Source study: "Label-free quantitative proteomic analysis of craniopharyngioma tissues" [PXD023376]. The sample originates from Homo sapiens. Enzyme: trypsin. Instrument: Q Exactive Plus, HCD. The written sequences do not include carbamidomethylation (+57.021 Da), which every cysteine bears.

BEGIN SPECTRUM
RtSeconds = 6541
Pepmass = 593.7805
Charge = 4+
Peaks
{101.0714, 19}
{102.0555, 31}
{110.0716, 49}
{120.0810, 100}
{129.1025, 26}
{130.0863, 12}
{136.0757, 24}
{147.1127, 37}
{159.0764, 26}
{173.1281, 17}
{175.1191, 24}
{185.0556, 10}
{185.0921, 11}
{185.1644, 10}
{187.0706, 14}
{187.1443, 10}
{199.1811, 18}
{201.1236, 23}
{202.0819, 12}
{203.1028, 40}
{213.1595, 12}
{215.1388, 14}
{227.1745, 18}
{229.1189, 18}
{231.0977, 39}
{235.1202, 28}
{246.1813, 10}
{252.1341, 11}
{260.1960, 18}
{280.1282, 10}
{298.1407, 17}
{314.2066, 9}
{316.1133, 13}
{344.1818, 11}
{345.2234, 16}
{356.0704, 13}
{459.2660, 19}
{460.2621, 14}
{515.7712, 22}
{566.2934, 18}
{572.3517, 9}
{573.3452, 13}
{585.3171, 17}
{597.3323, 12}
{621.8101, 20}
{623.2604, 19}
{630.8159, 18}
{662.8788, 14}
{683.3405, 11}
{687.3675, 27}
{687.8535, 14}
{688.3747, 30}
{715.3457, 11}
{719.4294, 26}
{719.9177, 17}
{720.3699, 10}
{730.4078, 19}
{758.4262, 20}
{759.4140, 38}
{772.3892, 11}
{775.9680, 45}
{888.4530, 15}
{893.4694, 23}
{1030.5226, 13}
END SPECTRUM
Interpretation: NDPHLCDFIETHYLNEQVK, probability 90%
Mods: only the fixed ones
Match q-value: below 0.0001
What each peak is:
m/z 101.0714: imm Q
m/z 102.0555: imm E
m/z 110.0716: imm H
m/z 120.0810: imm F
m/z 129.1025: y1-H2O
m/z 130.0863: y1-NH3
m/z 136.0757: imm Y
m/z 147.1127: y1
m/z 202.0819: a2
m/z 246.1813: y2
m/z 344.1818: y8+++
m/z 515.7712: y8++
m/z 566.2934: y9++
m/z 621.8101: y10-H2O++
m/z 623.2604: int PHLCD
m/z 630.8159: y10++
m/z 730.4078: y6
m/z 893.4694: y7
m/z 1030.5226: y8